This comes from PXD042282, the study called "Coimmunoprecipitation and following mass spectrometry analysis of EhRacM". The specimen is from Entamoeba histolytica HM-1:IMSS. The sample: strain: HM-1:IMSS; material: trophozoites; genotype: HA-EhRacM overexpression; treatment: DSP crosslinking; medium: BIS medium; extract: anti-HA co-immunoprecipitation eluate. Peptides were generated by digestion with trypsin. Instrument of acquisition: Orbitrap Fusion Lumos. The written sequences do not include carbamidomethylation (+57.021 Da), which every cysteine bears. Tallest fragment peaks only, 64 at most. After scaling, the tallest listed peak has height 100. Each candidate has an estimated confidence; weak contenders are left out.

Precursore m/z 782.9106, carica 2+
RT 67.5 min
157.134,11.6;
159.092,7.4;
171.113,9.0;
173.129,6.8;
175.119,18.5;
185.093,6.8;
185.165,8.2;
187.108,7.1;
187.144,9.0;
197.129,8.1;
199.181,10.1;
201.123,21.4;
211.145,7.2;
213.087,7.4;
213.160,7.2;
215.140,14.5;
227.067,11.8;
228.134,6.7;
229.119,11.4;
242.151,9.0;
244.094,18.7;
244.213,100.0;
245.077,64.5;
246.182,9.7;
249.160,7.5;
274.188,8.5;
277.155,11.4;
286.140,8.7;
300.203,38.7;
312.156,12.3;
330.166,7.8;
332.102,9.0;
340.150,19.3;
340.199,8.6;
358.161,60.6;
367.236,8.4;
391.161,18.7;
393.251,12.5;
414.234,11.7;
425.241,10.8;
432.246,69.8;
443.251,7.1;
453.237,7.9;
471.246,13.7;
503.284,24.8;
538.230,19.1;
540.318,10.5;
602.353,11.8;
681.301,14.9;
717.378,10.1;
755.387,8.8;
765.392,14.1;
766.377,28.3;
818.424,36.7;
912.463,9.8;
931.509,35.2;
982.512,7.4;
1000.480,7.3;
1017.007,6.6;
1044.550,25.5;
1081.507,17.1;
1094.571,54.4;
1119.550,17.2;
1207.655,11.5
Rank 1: EDLIYITDVAPTSK
P(correct): 0.99
Monoisotopic mass: 1563.8032 Da | Mass error: +2.2 ppm | Matched intensity: 50% | Protein: D-3-phosphoglycerate dehydrogenase, putative (EHI_060860, A0A8U0WPL1) | Precursor neutral mass: 1563.807 Da | Stretches of unproven order: E1-D2, P11-K14
Labelled peaks:
y4: 432.25
b2: 245.08
b3: 358.16
y10: 1094.57
y8: 818.42
y9: 931.51
y5: 503.28
internal DL-CO: 201.12
b3-H2O: 340.15
internal IT: 215.14
b4: 471.25
b2-H2O: 227.07
y6: 602.35
y4-H2O: 414.23
y11: 1207.66
internal IY: 277.16
internal DL: 229.12
y7: 717.38
internal VA: 171.11
internal IT-CO: 187.14
internal DVA: 286.14
internal IT-H2O: 197.13
b4-H2O: 453.24
a3: 330.17
internal IY-CO: 249.16
a4: 443.25